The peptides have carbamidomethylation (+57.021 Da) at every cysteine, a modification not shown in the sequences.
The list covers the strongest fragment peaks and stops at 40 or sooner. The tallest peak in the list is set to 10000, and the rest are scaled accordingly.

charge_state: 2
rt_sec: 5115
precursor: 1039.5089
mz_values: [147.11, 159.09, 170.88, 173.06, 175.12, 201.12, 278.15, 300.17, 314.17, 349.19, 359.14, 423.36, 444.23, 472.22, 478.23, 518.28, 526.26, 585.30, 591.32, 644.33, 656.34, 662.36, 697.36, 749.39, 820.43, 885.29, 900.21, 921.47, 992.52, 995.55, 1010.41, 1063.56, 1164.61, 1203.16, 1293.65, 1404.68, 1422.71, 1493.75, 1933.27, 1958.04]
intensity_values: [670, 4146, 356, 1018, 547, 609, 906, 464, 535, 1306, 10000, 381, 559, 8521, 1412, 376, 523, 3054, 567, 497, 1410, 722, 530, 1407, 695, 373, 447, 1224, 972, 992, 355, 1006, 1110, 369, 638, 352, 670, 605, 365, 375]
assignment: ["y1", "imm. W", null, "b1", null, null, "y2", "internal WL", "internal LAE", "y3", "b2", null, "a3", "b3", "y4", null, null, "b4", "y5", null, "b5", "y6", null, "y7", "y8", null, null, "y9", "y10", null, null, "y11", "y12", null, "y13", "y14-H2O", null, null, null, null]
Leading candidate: (carb)-EWLLAEETAATASAIEAMK
Estimated confidence: near certain, 99%
Mods: carbamylation on the N-terminus
Monoisotopic mass: 2077.0038 Da
Explained intensity: 84%
Cleavages seen: 18 of 18
Protein match: TRIO and F-actin-binding protein (TRIOBP, Q9H2D6)
Location: 2145-2163
Observed mass: 2077.003 Da

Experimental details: The specimen is from Homo sapiens. Enzyme used for proteolysis: trypsin. MS/MS fragmentation: HCD.